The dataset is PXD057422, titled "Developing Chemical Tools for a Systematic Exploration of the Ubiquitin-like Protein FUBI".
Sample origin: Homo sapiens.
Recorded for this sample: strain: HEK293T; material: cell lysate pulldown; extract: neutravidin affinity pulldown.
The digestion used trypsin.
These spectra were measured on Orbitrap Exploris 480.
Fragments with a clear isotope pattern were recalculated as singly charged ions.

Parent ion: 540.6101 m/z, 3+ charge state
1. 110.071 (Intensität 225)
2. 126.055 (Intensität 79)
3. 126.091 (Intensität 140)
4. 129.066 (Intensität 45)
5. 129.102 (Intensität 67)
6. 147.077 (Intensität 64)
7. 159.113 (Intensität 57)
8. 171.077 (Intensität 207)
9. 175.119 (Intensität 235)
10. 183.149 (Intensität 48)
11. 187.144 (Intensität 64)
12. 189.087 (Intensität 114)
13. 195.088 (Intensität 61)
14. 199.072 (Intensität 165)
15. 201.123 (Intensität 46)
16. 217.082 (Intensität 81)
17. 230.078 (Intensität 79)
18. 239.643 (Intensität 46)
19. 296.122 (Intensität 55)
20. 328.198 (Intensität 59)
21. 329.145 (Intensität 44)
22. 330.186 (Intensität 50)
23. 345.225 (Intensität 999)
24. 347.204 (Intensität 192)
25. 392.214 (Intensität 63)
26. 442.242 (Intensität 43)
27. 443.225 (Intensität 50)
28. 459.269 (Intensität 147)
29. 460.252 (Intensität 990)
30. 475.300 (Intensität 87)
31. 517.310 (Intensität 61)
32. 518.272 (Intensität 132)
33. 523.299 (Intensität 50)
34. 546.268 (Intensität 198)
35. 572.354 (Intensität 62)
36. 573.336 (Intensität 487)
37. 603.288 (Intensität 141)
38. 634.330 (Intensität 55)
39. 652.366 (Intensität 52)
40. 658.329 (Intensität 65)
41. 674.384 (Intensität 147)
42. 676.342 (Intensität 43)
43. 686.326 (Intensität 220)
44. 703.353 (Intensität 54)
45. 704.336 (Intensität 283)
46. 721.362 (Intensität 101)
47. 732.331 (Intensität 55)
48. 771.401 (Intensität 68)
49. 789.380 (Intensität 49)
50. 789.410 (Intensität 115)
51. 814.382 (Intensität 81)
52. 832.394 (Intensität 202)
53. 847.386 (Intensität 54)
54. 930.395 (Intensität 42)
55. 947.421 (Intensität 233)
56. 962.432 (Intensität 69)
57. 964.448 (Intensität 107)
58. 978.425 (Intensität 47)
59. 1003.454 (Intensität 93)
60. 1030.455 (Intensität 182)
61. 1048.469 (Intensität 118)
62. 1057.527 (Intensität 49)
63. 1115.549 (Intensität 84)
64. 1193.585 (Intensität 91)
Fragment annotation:
110.071 → imm(H)
175.119 → y1
Top hit: QVNYEVDRRFHR with an M+1 precursor, probability 0.35; alternatively anything else, probability 0.65
Observed mass: 1618.808 Da (M+1 peak)